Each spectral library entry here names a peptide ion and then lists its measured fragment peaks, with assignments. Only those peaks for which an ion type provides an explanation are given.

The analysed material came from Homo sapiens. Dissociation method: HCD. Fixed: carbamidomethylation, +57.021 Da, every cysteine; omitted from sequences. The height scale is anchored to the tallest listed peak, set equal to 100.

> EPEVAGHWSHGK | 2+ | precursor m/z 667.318
110.071	3.2 = imm H
129.102	4.0 = y1-H2O
186.124	2.6 = y2-H2O
204.134	16.7 = y2
209.092	7.7 = b2-H2O
227.102	2.5 = b2
338.134	29.5 = b3-H2O
341.193	11.0 = y3
428.224	9.0 = y4
437.202	11.8 = b4-H2O
440.212	3.4 = y8²⁺
489.744	6.5 = y9²⁺
554.272	5.9 = y10²⁺
602.796	9.6 = y11²⁺
614.307	17.4 = y5
658.312	100.0 = parent-H2O²⁺
702.319	6.3 = b7-H2O
751.364	8.9 = y6
808.379	27.5 = y7
861.398	2.7 = y8-H2O
879.416	36.2 = y8
975.432	6.7 = b9-H2O
978.485	3.5 = y9
1107.536	6.0 = y10
1112.488	2.5 = b10-H2O
Match probability: 99%

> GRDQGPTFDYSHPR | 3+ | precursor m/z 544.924
110.072	32.3 = imm H
120.082	88.1 = imm F
136.076	48.3 = imm Y
175.120	26.0 = y1
205.120	22.4 = y3²⁺
248.636	16.8 = y4²⁺
249.110	8.7 = b5-NH3²⁺
251.104	8.2 = int(YS)
255.147	17.5 = y2-NH3
272.172	91.3 = y2
297.637	20.1 = b6-NH3²⁺
329.159	25.3 = b3
330.168	23.0 = y5²⁺
348.164	18.0 = b7-NH3²⁺
387.683	9.6 = y6²⁺
409.231	36.6 = y3
457.218	8.3 = b4
461.214	18.2 = y7²⁺
486.245	19.8 = a5
496.266	74.6 = y4
514.239	93.2 = b5
538.924	25.2 = parent-H2O³⁺
659.328	90.3 = y5
684.348	17.4 = a7
694.329	35.9 = b7-H2O
712.338	63.9 = b7
774.353	100.0 = y6
921.424	31.3 = y7
974.438	54.9 = b9
Match probability: 99%

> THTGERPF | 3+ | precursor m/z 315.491
110.071	42.8 = imm H
112.087	12.8 = imm R-NH3
120.081	100.0 = imm F
131.081	18.0 = int(TG-CO)
159.076	17.0 = int(TG)
166.086	15.3 = y1
221.103	24.2 = b2-H2O
239.113	99.1 = b2
254.161	15.5 = int(RP)
263.139	58.6 = y2
322.150	12.5 = b3-H2O
332.661	36.3 = b6-H2O²⁺
340.161	17.7 = b3
341.666	41.1 = b6²⁺
379.172	17.2 = b4-H2O
381.188	21.4 = b7-H2O²⁺
390.195	15.7 = b7²⁺
397.183	15.7 = b4
413.203	19.7 = y7-H2O²⁺
419.239	64.7 = y3
444.219	29.6 = int(TGER)
530.272	30.5 = y4-H2O
548.282	19.7 = y4
587.292	12.3 = y5-H2O
605.304	12.6 = y5
Match probability: 99%